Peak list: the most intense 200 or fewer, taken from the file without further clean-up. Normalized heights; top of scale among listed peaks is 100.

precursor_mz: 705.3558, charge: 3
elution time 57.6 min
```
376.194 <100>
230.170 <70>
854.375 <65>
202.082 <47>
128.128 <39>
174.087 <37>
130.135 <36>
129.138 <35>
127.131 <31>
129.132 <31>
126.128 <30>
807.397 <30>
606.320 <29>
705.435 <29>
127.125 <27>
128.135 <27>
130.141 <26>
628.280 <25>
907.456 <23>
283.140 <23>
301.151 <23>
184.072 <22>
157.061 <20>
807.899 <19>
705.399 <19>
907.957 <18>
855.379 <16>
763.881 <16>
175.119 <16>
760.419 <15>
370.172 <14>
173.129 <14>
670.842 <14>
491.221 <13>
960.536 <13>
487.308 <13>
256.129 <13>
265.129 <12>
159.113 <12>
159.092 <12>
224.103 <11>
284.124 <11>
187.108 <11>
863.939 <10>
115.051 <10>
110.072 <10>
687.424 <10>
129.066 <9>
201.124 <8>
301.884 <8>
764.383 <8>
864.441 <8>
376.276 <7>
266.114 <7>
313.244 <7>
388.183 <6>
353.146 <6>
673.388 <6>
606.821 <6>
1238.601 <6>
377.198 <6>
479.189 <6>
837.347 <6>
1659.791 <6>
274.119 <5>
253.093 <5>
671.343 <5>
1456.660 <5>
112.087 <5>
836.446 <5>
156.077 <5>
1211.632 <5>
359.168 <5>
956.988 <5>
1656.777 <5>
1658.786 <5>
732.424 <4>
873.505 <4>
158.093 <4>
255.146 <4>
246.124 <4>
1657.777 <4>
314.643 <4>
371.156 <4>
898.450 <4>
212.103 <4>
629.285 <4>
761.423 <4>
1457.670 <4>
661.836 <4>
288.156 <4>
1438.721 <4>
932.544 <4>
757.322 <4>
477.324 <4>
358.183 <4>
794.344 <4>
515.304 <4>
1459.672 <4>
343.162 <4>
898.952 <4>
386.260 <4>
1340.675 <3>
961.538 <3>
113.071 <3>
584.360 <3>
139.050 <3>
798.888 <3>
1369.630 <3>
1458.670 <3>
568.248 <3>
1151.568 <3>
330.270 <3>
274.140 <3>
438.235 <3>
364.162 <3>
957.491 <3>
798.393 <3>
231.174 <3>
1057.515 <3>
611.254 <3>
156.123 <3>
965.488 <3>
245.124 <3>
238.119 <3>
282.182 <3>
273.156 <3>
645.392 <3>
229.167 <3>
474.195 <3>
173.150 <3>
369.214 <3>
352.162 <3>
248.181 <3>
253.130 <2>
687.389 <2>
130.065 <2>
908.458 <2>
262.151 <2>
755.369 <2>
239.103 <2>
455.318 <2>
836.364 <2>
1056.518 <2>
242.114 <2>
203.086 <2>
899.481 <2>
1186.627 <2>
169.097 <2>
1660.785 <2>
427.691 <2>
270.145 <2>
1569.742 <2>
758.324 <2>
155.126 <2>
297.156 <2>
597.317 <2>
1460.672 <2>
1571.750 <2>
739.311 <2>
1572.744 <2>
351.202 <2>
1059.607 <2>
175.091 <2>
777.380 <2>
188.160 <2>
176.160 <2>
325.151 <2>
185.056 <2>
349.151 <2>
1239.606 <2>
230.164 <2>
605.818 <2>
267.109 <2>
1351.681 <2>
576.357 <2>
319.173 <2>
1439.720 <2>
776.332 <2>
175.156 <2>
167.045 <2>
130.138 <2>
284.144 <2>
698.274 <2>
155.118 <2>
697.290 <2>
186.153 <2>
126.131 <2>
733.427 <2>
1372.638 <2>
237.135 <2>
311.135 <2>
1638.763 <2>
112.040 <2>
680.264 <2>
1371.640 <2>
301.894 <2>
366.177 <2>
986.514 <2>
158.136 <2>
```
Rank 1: NSVSLSWEK(tmt)PEHDGGSR
ID confidence: very strong
Cleavages seen: 15 of 16 | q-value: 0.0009 | Source protein: Titin (Ttn, A2ASS6) | Taxon: Mus musculus
Peak annotations: 110.072 -> imm(H), 112.087 -> imm(R-NH3), 115.051 -> int(GG), 126.128 -> reporter, 126.131 -> reporter, 127.125 -> reporter, 127.131 -> reporter, 128.128 -> reporter, 128.135 -> reporter, 129.132 -> reporter, 129.138 -> reporter, 130.135 -> reporter, 130.138 -> reporter, 130.141 -> reporter, 158.093 -> y1-NH3, 159.092 -> imm(W), 159.113 -> int(SV-CO), 169.097 -> int(SV-H2O), 173.129 -> int(SL-CO), 174.087 -> a2, 175.091 -> a2 isotope, 175.119 -> y1, 184.072 -> b2-H2O, 185.056 -> b2-NH3, 187.108 -> int(SV), 201.124 -> int(SL), 202.082 -> b2, 203.086 -> b2 isotope, 230.170 -> intact tag, 231.174 -> intact tag isotope, 245.124 -> y2-NH3, 246.124 -> int(SW-CO), 253.093 -> int(HD), 256.129 -> int(SVS-H2O), 262.151 -> y2, 267.109 -> int(EH), 270.145 -> int(SLS-H2O), 273.156 -> a3, 274.119 -> int(SW), 274.140 -> int(SVS), 283.140 -> b3-H2O, 284.124 -> b3-NH3, 284.144 -> b3-H2O isotope, 288.156 -> int(SLS), 301.151 -> b3, 314.643 -> y6^2+, 319.173 -> y3, 358.183 -> y4-H2O, 359.168 -> y4-NH3, 364.162 -> int(PEH), 370.172 -> b4-H2O, 371.156 -> b4-NH3, 376.194 -> y4, 377.198 -> y4 isotope, 388.183 -> b4, 427.691 -> y8^2+, 455.318 -> int(K(tmt)P), 474.195 -> y5-NH3, 479.189 -> int(PEHD), 487.308 -> int(EK(tmt)), 491.221 -> y5, 584.360 -> int(EK(tmt)P), 597.317 -> y9-H2O^2+, 606.320 -> y9^2+, 606.821 -> y9^2+ isotope, 611.254 -> y6-NH3, 628.280 -> y6, 629.285 -> y6 isotope, 661.836 -> y10-H2O^2+, 670.842 -> y10^2+, 671.343 -> y10^2+ isotope, 673.388 -> int(WEK(tmt)), 739.311 -> y7-H2O, 755.369 -> y11-NH3^2+, 757.322 -> y7, 758.324 -> y7 isotope, 760.419 -> int(SWEK(tmt)), 761.423 -> int(SWEK(tmt)) isotope, 763.881 -> y11^2+, 764.383 -> y11^2+ isotope, 798.393 -> y12-H2O^2+, 798.888 -> y12-NH3^2+, 807.397 -> y12^2+, 807.899 -> y12^2+ isotope, 836.364 -> y8-H2O, 837.347 -> y8-NH3, 854.375 -> y8, 855.379 -> y8 isotope, 863.939 -> y13^2+, 864.441 -> y13^2+ isotope, 898.450 -> b14^2+, 898.952 -> b14^2+ isotope, 907.456 -> y14^2+, 907.957 -> y14^2+ isotope, 908.458 -> y14^2+ 2nd isotope, 956.988 -> y15^2+, 957.491 -> y15^2+ isotope, 1211.632 -> y9, 1340.675 -> y10

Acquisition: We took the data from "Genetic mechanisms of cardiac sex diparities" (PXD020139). The origin of the sample is Mus musculus. Experimental condition: material: heart; mixed conditions: sexes and strains or genotypes in one TMT set; fraction: 3. The protein sample was treated with trypsin for digestion. These are HCD spectra acquired on Q Exactive HF.